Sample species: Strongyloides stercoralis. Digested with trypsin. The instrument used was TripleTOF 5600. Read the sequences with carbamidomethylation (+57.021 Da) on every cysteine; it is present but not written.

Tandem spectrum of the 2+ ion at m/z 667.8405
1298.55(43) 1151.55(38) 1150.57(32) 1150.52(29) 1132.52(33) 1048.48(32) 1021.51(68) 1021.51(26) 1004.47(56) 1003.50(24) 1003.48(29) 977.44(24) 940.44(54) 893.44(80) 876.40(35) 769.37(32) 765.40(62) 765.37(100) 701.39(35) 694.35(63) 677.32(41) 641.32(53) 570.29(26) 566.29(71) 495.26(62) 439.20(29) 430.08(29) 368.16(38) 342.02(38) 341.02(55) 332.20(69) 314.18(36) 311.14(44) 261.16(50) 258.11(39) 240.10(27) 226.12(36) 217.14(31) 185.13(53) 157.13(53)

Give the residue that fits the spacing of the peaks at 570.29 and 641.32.
The difference is 71.03, which corresponds to alanine (A), residue mass 71.04.

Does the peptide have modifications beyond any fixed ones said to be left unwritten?
No modifications to list.

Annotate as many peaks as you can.
- y2 +NK, 261.16
- y3 +A, 332.20
- y4 +Y, 495.26
- y5 +A, 566.29
- y6 +Q, 694.35
- y7 +A, 765.40
- y8 +Q, 893.44
- y9 +Q, 1021.51
- y10 +E, 1150.57
- b2 +AL, 185.13
- b5 +EQQ, 570.29
- b6 +A, 641.32
- b7 +Q, 769.37
- b9 +AY, 1003.48
- y6-NH3, 677.32
- y9-NH3, 1004.47
- y10-H2O, 1132.52
- a2, 157.13

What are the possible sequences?
ALEQQAQAYANK 99%